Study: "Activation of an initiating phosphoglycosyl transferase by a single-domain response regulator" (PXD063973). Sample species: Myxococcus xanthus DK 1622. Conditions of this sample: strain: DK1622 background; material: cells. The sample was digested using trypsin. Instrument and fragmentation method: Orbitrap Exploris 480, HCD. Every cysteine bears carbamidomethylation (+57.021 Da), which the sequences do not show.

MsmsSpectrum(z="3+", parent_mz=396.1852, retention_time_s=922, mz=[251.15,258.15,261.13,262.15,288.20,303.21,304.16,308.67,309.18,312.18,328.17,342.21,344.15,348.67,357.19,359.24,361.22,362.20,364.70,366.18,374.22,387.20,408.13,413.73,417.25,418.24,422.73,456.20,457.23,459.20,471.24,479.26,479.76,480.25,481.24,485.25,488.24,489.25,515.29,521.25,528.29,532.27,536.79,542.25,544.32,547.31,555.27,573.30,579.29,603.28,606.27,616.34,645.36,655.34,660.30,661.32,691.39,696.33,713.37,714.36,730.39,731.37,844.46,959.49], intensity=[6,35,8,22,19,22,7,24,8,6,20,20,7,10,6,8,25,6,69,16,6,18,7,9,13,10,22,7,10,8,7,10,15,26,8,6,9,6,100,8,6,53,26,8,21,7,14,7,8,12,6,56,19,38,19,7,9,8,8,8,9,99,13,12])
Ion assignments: y2 = 262.15, y3 = 361.22, y4 = 521.25, y4^2+ = 261.13
Top candidate: NIHDWCVSR
Chance of being right: 0.90
Other contenders: none in contention
Mods: only the fixed ones
Chemical formula: C50H75N17O15S
Calculated mass: 1185.5349 Da
Precursor error: -1.0 ppm
Bond coverage: 3 of 8
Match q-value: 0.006
Measured neutral mass: 1185.534 Da